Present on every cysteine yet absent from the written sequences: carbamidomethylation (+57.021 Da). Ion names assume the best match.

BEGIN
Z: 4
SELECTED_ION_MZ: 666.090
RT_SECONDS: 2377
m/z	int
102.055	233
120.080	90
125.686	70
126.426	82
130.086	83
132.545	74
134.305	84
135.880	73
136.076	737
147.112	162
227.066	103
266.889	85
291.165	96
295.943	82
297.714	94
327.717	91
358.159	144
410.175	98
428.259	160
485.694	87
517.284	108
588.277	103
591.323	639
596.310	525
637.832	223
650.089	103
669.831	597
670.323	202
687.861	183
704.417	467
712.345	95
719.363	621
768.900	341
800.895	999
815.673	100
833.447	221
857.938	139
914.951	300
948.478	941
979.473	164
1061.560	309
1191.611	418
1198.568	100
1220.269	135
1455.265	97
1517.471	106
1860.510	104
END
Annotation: y1 147.112, y3 291.165, y11 1191.611, y11²⁺ 596.310, y12²⁺ 669.831, y13²⁺ 719.363, y14²⁺ 800.895, y16²⁺ 914.951, y17²⁺ 979.473, b4 428.259, b5 591.323, b6 704.417, b7 833.447, b8 948.478, b9 1061.560, y1-NH3 130.086, y12-CH4SO²⁺ 637.832, parent-CH4SO⁴⁺ 650.089, internal LED 358.159, internal YVM(ox) 410.175, immonium E 102.055, immonium Y 136.076
Match: GRTIYLEDIYVM(ox)PEYRGQGIGSK
Assignment confidence: firm, 99%
Modifications: oxidation on M12 | Molecular formula: C118H185N31O37S | Calculated monoisotopic mass: 2660.3268 Da | Matched intensity: 74% | Bonds covered: 11 of 22 | Protein match: Thialysine N-epsilon-acetyltransferase (SAT2, Q96F10)

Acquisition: The analysed material came from Homo sapiens. Protease for the digest: trypsin. The fragmentation method was HCD.